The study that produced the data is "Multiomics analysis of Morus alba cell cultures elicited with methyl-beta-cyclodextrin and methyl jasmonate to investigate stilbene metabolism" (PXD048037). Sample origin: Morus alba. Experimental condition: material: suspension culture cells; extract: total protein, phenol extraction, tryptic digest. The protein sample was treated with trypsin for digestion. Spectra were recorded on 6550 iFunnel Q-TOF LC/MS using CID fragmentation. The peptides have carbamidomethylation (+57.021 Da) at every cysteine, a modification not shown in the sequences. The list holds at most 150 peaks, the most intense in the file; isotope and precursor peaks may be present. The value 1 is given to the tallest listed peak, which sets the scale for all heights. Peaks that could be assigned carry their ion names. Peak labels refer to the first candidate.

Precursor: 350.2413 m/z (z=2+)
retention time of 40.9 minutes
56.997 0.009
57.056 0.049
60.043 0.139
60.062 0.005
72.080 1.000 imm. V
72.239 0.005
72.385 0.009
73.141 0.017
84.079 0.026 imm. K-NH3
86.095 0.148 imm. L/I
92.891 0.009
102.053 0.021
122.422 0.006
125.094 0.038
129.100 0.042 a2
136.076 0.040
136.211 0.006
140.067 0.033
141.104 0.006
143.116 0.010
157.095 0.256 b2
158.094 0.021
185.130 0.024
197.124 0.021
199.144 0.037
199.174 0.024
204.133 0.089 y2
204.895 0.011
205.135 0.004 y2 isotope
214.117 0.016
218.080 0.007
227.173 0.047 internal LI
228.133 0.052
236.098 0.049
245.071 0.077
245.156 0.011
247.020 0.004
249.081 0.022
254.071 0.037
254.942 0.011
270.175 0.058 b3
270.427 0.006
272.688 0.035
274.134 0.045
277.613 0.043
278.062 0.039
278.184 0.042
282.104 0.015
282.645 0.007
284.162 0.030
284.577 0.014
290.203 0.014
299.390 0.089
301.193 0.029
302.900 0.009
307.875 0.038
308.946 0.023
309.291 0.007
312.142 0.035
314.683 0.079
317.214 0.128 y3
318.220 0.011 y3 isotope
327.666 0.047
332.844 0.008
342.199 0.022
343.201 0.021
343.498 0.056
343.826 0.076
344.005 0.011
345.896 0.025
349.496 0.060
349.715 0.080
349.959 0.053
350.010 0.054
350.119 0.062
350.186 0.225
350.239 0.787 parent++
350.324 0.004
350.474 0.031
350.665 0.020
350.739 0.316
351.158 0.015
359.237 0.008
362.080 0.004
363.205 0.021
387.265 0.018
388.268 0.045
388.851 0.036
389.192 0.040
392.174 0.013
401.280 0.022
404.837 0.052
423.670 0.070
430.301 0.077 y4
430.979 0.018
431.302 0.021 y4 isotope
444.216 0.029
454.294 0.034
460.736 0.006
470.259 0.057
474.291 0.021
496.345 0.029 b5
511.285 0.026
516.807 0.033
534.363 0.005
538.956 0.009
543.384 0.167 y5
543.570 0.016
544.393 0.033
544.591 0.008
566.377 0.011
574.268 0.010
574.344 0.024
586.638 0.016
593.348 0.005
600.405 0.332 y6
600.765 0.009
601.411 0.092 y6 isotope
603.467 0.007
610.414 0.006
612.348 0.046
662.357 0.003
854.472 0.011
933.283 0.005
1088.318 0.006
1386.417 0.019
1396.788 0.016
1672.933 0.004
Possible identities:
* VGLIIGK 0.95
PTMs: none
Error: -1.4 ppm
Intensity explained: 49%
Bond coverage: 5 of 6
Residues whose order the peaks leave open: G6-K7